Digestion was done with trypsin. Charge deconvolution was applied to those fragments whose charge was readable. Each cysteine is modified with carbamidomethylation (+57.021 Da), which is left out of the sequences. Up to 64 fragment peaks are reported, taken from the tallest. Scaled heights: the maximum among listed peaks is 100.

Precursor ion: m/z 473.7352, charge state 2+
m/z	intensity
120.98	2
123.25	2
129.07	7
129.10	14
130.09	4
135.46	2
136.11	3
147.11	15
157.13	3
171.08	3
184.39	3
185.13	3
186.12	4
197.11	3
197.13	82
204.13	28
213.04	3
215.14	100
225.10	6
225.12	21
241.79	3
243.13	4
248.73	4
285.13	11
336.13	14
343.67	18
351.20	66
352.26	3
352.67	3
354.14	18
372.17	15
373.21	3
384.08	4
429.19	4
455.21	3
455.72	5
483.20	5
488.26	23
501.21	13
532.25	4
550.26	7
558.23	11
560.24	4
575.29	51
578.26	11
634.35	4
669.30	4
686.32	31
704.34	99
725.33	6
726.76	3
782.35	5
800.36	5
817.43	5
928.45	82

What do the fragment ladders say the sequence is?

For the precursor at m/z 473.7352 in charge state 2+, the neutral mass is 945.456 Da.

y ladder (C-terminus first), start = water + proton (19.018):
y1 147.11: +128.09 = K
y2 204.13: +57.02 = G
y3 351.20: +147.07 = F
y4 488.26: +137.06 = H
y5 575.29: +87.03 = S
y6 704.34: +129.05 = E
Interval from the last y ion to the full peptide (MH+): 242.12 = maybe E + L/I, or K + N; order not shown

Here is the b series, read from the N-terminus and starting from a proton (1.007):
b2 243.13: +242.12 = maybe E + L/I, or K + N; order not shown
b? 800.36: +557.23 = a gap that this step does not resolve
Step from the final b ion to the whole peptide (MH+ - H2O): 128.09 = K

Result: <242.12>ESHFGK, incomplete where a mass is shown.

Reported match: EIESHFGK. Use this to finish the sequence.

EI accounts for the 242.12 gap (calc. 242.127).
Its calculated mass is 945.456 Da, and the precursor gives 945.456.

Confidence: almost certain, 99%
Identified fragments:
y1-H2O	129.10
y1-NH3	130.09
y1	147.11
y2-H2O	186.12
y2	204.13
a2	215.14
internal SH	225.10
b2-H2O	225.12
b2	243.13
internal HF	285.13
internal ESH-H2O	336.13
y6-H2O(2+)	343.67
y3	351.20
y6(2+)	352.67
internal ESH	354.14
b6(2+)	372.17
internal SHFG	429.19
y4	488.26
internal ESHF	501.21
y5	575.29
b5-H2O	578.26
y6-H2O	686.32
y6	704.34
b6-H2O	725.33
b7-H2O	782.35
b7	800.36